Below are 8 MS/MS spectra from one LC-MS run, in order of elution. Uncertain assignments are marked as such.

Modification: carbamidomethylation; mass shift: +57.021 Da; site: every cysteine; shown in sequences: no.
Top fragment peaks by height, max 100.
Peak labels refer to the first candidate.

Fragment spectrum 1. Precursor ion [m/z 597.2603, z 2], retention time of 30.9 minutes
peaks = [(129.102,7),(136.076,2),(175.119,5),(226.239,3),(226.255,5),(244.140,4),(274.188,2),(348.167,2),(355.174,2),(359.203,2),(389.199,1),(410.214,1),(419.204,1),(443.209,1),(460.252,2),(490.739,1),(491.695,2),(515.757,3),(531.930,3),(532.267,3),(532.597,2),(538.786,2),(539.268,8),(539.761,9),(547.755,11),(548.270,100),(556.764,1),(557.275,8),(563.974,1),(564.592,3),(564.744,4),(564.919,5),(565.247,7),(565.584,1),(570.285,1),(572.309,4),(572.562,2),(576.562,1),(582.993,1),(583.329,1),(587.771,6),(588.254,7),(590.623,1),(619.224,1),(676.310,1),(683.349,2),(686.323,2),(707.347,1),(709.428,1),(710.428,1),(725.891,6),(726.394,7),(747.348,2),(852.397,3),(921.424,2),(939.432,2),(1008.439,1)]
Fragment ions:
136.08	imm(Y)
175.12	y1
244.14	b2
410.21	b4-H3PO4
548.27	precursor-H3PO4^2
557.28	b5-H3PO4
588.25	precursor-H2O^2
686.32	y5
852.40	y7-H3PO4
921.42	b8-H3PO4
939.43	y8-H3PO4
Best match: RSPS(ph)FSYNR
Reliability: 85%
Close rivals: RSPSFS(ph)YNR, 10%; RS(ph)PSFSYNR, 5%
Localization is not certain.
Molecular formula: C48H73N16O18P
Stretches of unproven order: R1-S2, P3-S4, F5-N8

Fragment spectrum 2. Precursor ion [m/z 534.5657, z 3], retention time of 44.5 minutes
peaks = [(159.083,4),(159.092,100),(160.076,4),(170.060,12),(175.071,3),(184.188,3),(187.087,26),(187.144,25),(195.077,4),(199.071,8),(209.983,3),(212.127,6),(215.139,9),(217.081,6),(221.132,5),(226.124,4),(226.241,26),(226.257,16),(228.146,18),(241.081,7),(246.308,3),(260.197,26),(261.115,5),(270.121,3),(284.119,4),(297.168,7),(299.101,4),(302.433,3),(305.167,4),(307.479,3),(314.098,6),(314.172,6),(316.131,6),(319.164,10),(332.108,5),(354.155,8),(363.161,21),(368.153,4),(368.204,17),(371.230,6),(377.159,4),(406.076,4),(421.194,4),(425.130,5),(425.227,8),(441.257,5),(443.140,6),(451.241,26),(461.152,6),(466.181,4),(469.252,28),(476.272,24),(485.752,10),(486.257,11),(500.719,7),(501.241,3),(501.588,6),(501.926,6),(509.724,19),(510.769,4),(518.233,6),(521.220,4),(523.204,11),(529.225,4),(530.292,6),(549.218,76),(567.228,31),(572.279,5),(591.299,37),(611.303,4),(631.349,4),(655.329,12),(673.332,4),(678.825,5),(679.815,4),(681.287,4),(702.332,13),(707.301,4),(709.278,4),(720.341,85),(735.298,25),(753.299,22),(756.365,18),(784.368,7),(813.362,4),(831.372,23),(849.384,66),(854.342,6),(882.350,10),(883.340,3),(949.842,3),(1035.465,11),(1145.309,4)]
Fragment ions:
159.09	imm(W)
199.07	SE-H2O internal
217.08	SE internal
228.15	b2
260.20	y2
284.12	b5^2
297.17	b3-H3PO4
314.10	EDS-H2O internal
316.13	WE internal
332.11	EDS internal
368.15	b6-H2O^2
368.20	b4-H3PO4
371.23	y3-H2O
377.16	b6^2
461.15	EEDS internal
466.18	b4
469.25	b5-H3PO4
476.27	y4
509.72	y8-NH3^2
518.23	y8^2
549.22	b5-H2O
567.23	b5
591.30	y5
655.33	b6-H3PO4
702.33	y6-H2O
720.34	y6
735.30	b6-H2O
784.37	b7-H3PO4
831.37	y7-H2O
849.38	y7
882.35	b7
1035.47	y8
Best match: RAS(ph)ATWEEDSEIK
Reliability: 99%
Molecular formula: C64H101N18O28P
Stretches of unproven order: R1-A2, S3-A4, S10-E11, I12-K13

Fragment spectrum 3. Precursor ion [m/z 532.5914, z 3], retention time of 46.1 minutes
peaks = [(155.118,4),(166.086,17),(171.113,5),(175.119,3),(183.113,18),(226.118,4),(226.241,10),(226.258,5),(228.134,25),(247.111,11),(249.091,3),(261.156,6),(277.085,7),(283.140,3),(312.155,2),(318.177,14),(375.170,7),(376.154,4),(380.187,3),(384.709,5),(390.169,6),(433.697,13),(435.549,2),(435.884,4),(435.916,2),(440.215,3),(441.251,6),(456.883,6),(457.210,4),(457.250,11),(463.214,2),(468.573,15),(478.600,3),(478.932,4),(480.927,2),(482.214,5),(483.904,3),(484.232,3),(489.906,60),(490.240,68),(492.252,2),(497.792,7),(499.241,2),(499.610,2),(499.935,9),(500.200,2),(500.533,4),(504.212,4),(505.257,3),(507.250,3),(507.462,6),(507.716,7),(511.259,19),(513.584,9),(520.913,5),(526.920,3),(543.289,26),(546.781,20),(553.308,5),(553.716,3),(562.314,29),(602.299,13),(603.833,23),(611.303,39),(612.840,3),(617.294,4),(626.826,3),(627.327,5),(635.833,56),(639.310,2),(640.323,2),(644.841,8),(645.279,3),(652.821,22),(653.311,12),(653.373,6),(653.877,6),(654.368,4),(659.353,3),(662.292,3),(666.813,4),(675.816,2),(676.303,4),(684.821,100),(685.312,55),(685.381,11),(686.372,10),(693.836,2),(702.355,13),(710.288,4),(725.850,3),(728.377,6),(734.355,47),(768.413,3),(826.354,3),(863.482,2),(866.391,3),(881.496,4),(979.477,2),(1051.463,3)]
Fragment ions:
171.11	AV internal
226.12	PQ internal
228.13	b3
247.11	VM(ox) internal
249.09	M(ox)E-CO internal
261.16	y2
277.09	M(ox)E internal
283.14	PQG internal
318.18	y3
375.17	b4
376.15	VM(ox)E internal
384.71	y7-H3PO4^2
390.17	M(ox)EI internal
433.70	y7^2
440.22	b5-CH4SO
441.25	y8-H3PO4^2
456.88	y11^3
489.91	y12^3
490.24	y8^2
497.79	y9-H3PO4^2
499.94	precursor-H3PO4^3
504.21	b5
511.26	precursor-CH4SO^3
513.58	y13^3
526.92	precursor-NH3^3
543.29	y5
546.78	y9^2
562.31	y10-H3PO4^2
602.30	y10-H2O^2
611.30	y10^2
617.29	b6
635.83	y11-H3PO4^2
652.82	y11-CH4SO^2
675.82	y11-H2O^2
676.30	y11-NH3^2
684.82	y11^2
702.36	y12-CH4SO^2
710.29	y6
734.36	y12^2
768.41	y7-H3PO4
866.39	y7
881.50	y8-H3PO4
979.48	y8
Best match: GAVM(ox)EILRS(ph)PQGNK
Reliability: 99%
Molecular formula: C63H111N20O24PS
Stretches of unproven order: P10-Q11, N13-K14

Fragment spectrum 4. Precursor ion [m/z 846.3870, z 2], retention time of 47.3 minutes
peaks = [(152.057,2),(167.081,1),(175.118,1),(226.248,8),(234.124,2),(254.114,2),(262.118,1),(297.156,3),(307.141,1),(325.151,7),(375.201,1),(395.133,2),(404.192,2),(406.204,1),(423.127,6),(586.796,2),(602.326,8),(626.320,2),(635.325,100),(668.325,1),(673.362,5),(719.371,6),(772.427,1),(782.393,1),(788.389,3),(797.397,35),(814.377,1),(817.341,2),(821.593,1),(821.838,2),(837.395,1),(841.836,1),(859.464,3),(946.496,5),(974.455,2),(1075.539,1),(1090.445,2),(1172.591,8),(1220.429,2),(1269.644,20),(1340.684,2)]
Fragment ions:
175.12	y1
254.11	b3-H3PO4
325.15	b4-H3PO4
395.13	a4
406.20	y4
423.13	b4
586.80	y12^2
602.33	y6
626.32	y13-H2O^2
635.33	y13^2
673.36	y7
719.37	y15^2
772.43	y8
797.40	precursor-H3PO4^2
859.46	y9
946.50	y10
1075.54	y11
1090.45	b11
1172.59	y12
1269.64	y13
1340.68	y14
Best match: SS(ph)PAPPESSVAPVSSGR
Reliability: 70%
Close rivals: S(ph)SPAPPESSVAPVSSGR, 25%
Localization is not certain.

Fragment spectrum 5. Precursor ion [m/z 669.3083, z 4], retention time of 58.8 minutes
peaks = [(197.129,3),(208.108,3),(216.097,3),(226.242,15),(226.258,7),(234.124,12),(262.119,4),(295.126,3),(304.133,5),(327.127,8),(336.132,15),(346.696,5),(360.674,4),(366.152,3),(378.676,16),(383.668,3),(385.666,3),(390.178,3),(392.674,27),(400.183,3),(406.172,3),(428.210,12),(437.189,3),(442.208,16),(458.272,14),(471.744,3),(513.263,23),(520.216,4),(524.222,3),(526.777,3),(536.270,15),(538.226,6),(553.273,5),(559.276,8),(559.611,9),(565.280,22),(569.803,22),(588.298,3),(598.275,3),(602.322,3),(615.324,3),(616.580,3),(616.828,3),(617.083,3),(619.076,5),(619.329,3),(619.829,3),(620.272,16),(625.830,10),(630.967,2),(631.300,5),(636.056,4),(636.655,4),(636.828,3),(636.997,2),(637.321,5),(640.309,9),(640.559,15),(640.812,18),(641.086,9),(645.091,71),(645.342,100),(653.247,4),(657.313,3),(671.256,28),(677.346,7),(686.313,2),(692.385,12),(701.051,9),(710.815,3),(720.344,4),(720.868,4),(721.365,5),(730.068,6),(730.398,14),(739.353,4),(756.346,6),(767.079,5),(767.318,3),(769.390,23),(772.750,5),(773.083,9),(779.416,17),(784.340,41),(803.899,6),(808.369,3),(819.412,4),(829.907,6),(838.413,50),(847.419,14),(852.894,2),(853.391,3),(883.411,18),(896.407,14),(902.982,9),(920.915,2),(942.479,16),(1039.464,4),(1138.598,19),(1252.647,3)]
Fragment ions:
327.13	b7-H2O^2
336.13	b7^2
346.70	y6^2
366.15	b4
383.67	b8-H2O^2
392.67	b8^2
400.18	PSTN internal
437.19	b5
442.21	b9^2
458.27	y4
471.74	y8^2
513.26	y14^3
524.22	b6
569.80	y10^2
630.97	y17^3
631.30	y17^3 isotope
653.25	b7-H2O
671.26	b7
677.35	y12^2
692.39	y6
720.34	b8-CH4SO
720.87	y13^2
721.37	y13^2 isotope
756.35	a8
767.32	b8-NH3
769.39	y14^2
779.42	y7
784.34	b8
803.90	y15-H3PO4^2
808.37	y22^3
819.41	b9-CH4SO
847.42	y16-H3PO4^2
852.89	y15^2
853.39	y15^2 isotope
883.41	b9
896.41	y16^2
942.48	y8
1039.46	b11-H3PO4
1138.60	y10
1252.65	y11
Best match: GGHNASM(ox)IVSS(ph)PSTNPVYSPHPSVR
Reliability: 98%
Molecular formula: C110H173N34O40PS
Stretches of unproven order: G1-H3, P16-V17, P20-H21, P22-R25

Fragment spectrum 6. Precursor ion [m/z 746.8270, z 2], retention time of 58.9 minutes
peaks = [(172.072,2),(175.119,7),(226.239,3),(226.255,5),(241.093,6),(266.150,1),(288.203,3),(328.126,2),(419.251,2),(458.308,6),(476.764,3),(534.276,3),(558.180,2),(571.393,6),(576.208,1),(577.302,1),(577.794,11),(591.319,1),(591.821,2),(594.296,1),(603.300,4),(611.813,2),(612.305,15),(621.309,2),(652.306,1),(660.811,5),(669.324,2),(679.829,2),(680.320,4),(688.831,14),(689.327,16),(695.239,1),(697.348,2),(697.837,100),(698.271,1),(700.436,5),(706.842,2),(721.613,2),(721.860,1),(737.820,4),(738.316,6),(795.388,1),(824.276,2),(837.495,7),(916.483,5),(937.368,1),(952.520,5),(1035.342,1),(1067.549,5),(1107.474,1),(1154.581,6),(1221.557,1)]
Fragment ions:
172.07	GN internal
175.12	y1
288.20	y2
458.31	y4
695.24	b7-H3PO4
697.84	precursor-H3PO4^2
700.44	y6
737.82	precursor-H2O^2
738.32	precursor-NH3^2
937.37	b9-H3PO4
1035.34	b9
1107.47	b11-H3PO4
Best match: S(ph)STS(ph)GNVLEGLLR
Reliability: 40%
Close rivals: SS(ph)TS(ph)GNVLEGLLR, 15%; S(ph)ST(ph)SGNVLEGLLR, 10%; SST(ph)S(ph)GNVLEGLLR, 10%
Localization is not certain.

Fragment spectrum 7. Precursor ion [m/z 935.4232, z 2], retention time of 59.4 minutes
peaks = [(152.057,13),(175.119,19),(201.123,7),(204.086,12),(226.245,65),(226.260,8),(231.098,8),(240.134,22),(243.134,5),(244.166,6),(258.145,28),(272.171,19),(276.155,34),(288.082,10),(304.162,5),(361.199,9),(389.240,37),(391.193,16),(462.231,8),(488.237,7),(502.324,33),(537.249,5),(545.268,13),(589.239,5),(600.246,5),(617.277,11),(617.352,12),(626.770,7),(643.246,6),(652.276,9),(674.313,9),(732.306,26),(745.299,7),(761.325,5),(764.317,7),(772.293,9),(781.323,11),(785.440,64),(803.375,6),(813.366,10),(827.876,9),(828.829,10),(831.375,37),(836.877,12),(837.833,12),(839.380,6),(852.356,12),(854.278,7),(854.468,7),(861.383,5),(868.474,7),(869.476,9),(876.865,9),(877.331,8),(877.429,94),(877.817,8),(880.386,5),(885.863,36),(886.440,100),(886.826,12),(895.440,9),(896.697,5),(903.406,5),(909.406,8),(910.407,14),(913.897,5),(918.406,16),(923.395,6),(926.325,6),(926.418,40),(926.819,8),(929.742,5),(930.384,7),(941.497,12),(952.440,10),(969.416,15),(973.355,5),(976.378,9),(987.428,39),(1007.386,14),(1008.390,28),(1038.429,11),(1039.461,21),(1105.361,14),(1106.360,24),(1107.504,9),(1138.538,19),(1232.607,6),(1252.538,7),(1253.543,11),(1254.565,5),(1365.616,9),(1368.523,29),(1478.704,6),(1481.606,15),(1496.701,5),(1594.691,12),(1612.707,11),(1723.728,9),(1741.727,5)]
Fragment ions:
231.10	ET internal
240.13	b2-H2O
243.13	IE internal
258.15	b2
276.16	y2
389.24	y3
488.24	b4
502.32	y4
600.25	b5-NH3
617.28	b5
617.35	y5
732.31	b6
785.44	y7
803.38	a7
813.37	b7-H2O
831.38	b7
854.47	y8-H3PO4
886.44	precursor-H3PO4^2
918.41	b8
926.42	precursor-H2O^2
941.50	y9-H3PO4
952.44	y8
987.43	b9-H3PO4
1138.54	y10
1368.52	b12
1481.61	b13
1496.70	b14-H3PO4
1594.69	b14
1612.71	y14
1723.73	b15
Best match: KETEEDVSS(ph)PADIIEK
Reliability: 99%
Molecular formula: C75H125N18O35P
Stretches of unproven order: K1-E2, T3-E4, P10-A11

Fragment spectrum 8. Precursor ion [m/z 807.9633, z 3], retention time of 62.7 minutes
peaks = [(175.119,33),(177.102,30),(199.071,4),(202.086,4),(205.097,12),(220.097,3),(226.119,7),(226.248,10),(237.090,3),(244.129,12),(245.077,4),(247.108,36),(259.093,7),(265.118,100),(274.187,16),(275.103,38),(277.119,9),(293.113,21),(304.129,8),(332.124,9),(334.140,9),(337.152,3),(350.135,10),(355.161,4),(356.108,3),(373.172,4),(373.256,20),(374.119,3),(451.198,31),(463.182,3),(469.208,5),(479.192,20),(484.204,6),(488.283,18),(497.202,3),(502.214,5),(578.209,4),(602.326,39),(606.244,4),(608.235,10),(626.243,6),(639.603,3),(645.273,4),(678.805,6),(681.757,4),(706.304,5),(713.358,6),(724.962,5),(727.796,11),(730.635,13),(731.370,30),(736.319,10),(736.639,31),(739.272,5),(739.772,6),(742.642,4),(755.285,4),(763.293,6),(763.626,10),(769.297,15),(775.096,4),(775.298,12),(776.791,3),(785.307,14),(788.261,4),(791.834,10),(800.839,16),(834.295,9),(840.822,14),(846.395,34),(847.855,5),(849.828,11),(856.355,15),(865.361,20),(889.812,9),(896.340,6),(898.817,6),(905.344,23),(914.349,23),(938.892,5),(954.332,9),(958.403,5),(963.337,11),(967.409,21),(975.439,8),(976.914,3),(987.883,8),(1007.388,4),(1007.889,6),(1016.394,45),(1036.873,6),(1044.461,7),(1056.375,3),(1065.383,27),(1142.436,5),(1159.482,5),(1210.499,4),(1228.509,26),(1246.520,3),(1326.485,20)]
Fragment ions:
175.12	y1
177.10	GF-CO internal
205.10	GF internal
244.13	DK internal
245.08	ED internal
259.09	EE internal
265.12	a2
274.19	y2
275.10	b2-H2O
277.12	FE internal
293.11	b2
332.12	b3-H2O
334.14	GFE internal
350.14	b3
355.16	EDK-H2O internal
356.11	EED-H2O internal
373.17	EDK internal
373.26	y3
374.12	EED internal
463.18	GFEE internal
469.21	a4
479.19	b4-H2O
488.28	y4
497.20	b4
502.21	EEDK internal
602.33	y5
608.24	b5-H2O
626.24	b5
713.36	y6-H2O
727.80	y12-H3PO4^2
731.37	y6
755.29	b6
775.30	precursor-H3PO4^3
785.31	y13-H3PO4^2
834.30	y13^2
846.40	y7
849.83	y14-H3PO4^2
889.81	y14-H2O^2
898.82	y14^2
914.35	y15-H3PO4^2
954.33	y15-H2O^2
958.40	y8-NH3
963.34	y15^2
975.44	y8
987.88	y16-H3PO4^2
1016.39	y17-H3PO4^2
1036.87	y16^2
1044.46	y9-H3PO4
1056.38	y17-H2O^2
1065.38	y17^2
1142.44	y9
1159.48	y10-H3PO4
1326.49	y11-H3PO4
Best match: EYGFEEDKS(ph)DS(ph)EDENDVVR
Reliability: 99%
Molecular formula: C93H138N24O48P2
Stretches of unproven order: E1-Y2, D7-D10

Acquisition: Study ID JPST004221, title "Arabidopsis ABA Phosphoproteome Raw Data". The sample analysed here came from Arabidopsis thaliana. The sample: strain: Col-0; genotype: wild type; material: root; treatment: abscisic acid (ABA); dose: 50 µM; time: 0 min; extract: phosphopeptide enrichment (HAMMOC). Digest: trypsin. Run on Q Exactive, fragmented with HCD.